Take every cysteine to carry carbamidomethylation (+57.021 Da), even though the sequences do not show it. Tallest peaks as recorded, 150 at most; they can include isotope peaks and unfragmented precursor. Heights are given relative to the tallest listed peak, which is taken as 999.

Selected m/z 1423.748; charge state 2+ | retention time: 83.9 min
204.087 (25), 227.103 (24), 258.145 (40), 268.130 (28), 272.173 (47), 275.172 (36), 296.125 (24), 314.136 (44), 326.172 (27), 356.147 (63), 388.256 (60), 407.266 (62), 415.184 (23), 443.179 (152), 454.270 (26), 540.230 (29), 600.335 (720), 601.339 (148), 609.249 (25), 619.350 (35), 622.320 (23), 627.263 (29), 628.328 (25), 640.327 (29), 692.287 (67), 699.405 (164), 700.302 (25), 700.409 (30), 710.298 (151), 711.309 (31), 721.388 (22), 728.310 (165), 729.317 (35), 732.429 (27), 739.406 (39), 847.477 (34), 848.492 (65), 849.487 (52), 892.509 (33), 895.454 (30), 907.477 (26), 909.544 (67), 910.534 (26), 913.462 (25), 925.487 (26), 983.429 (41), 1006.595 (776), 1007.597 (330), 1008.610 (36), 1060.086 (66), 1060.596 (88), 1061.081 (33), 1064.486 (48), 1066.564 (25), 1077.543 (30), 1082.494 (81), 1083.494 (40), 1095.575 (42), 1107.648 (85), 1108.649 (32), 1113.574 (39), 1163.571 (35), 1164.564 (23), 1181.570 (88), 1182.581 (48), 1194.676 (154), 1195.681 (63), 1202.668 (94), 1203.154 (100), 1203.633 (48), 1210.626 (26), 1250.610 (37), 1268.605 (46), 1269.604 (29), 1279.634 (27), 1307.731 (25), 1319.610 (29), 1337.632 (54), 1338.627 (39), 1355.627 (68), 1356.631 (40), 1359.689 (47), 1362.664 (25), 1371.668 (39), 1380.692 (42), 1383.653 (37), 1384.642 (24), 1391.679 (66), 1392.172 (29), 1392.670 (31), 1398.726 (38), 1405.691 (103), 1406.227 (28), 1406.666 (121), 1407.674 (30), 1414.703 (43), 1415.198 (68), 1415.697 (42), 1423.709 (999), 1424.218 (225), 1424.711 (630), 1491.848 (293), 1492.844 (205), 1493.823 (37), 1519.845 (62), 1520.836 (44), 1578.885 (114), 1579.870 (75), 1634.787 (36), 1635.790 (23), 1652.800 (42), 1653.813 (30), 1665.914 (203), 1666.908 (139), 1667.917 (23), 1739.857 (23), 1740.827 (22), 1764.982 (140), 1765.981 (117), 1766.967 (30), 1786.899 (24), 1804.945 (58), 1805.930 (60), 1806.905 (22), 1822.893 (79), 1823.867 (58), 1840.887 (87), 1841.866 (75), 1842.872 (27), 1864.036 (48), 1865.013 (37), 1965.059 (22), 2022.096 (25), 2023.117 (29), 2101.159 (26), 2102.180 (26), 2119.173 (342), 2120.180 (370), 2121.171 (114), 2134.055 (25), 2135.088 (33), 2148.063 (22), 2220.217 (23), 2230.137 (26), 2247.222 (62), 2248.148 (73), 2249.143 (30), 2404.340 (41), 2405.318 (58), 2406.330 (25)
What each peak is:
| m/z | ion |
|---|---|
| 227.103 | internal PE |
| 258.145 | y2-NH3 |
| 275.172 | y2 |
| 296.125 | b3-H2O |
| 314.136 | b3 |
| 326.172 | internal PDI |
| 356.147 | internal PEE |
| 388.256 | y3 |
| 407.266 | internal PPIV |
| 415.184 | a4 |
| 443.179 | b4 |
| 454.270 | internal PGTVV |
| 540.230 | b5 |
| 600.335 | y5 |
| 601.339 | y5 isotope |
| 609.249 | b6-H2O |
| 619.350 | internal PPIVPD |
| 627.263 | b6 |
| 699.405 | y6 |
| 700.409 | y6 isotope |
| 710.298 | b7-H2O |
| 728.310 | b7 |
| 729.317 | b7 isotope |
| 892.509 | y8-NH3 |
| 909.544 | y8 |
| 983.429 | b10 |
| 1006.595 | y9 |
| 1007.597 | y9 isotope |
| 1060.086 | y21++ |
| 1060.596 | y21++ isotope |
| 1064.486 | b11-H2O |
| 1082.494 | b11 |
| 1083.494 | b11 isotope |
| 1107.648 | y10 |
| 1108.649 | y10 isotope |
| 1163.571 | b12-H2O |
| 1181.570 | b12 |
| 1182.581 | b12 isotope |
| 1194.676 | y11 |
| 1195.681 | y11 isotope |
| 1202.668 | y24++ |
| 1250.610 | b13-H2O |
| 1268.605 | b13 |
| 1269.604 | b13 isotope |
| 1337.632 | b14-H2O |
| 1338.627 | b14-H2O isotope |
| 1355.627 | b14 |
| 1356.631 | b14 isotope |
| 1491.848 | y14 |
| 1492.844 | y14 isotope |
| 1578.885 | y15 |
| 1634.787 | b17-H2O |
| 1635.790 | b17-H2O isotope |
| 1652.800 | b17 |
| 1653.813 | b17 isotope |
| 1665.914 | y16 |
| 1666.908 | y16 isotope |
| 1667.917 | y16 2nd isotope |
| 1739.857 | b18 |
| 1764.982 | y17 |
| 1765.981 | y17 isotope |
| 1822.893 | b19-H2O |
| 1840.887 | b19 |
| 1864.036 | y18 |
| 2022.096 | y20 |
| 2101.159 | y21-H2O |
| 2102.180 | y21-H2O isotope |
| 2119.173 | y21 |
| 2120.180 | y21 isotope |
| 2121.171 | y21 2nd isotope |
| 2148.063 | b22 |
| 2220.217 | y22 |
Likeliest peptide: SPEEPSTPGTVVSSPSISTPPIVPDIQK 0.99
PTMs: none
Chemical formula: C125H204N30O45
Backbone bonds with an ion: 19 of 27
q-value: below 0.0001
Species: Homo sapiens
Measured neutral mass: 2845.481 Da
Order not shown by the fragments: S1-E3, G9-T10, P15-I17, P21-I22, P24-D25, Q27-K28

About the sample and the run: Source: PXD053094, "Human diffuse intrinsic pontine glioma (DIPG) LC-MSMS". organism=Homo sapiens. Recorded for this sample: material: anti-Flag immunoprecipitate from whole-cell lysate; extract: Flag affinity pull-down, SDS-PAGE gel bands. The enzyme used for digestion was trypsin. Spectra were recorded on Q Exactive HF using HCD fragmentation.